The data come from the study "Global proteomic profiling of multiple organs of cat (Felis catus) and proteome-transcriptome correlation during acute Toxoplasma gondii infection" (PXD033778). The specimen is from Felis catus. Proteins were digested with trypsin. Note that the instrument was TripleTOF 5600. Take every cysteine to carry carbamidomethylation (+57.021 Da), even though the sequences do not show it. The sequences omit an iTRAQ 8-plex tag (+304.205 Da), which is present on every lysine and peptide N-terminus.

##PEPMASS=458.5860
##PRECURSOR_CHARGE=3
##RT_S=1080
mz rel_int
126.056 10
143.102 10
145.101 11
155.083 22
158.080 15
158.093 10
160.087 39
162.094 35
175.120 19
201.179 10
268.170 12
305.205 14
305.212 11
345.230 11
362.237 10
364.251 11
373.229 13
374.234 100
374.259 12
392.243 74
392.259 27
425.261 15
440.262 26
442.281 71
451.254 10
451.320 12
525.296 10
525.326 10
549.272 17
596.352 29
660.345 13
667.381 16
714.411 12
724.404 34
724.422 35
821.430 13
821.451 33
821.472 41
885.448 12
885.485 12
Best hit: SPPGAAM[Oxidation]PGLR
Conf.: 0.99
Modified residues: oxidation on M7
Chemical formula: C52[13C]7H100N17[15N]O17S
Backbone bonds with an ion: 6 of 10
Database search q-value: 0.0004
Protein match: MARVEL domain-containing protein (CMTM3, A0ABI7W468)
Taxon: Felis catus
Observed mass: 1372.736 Da
Order not shown by the fragments: P3-A5, A6-M7, G9-L10
What each peak is: y1+ at 175.120 | y3+ at 345.230 | y4+ at 442.281 | y6+ at 660.345 | y9+ at 885.448 | b1+ at 392.243 | b5+ at 714.411 | y1-NH3+ at 158.093 | y6-CH4SO+ at 596.352 | a1+ at 364.251 | tag ion at 305.212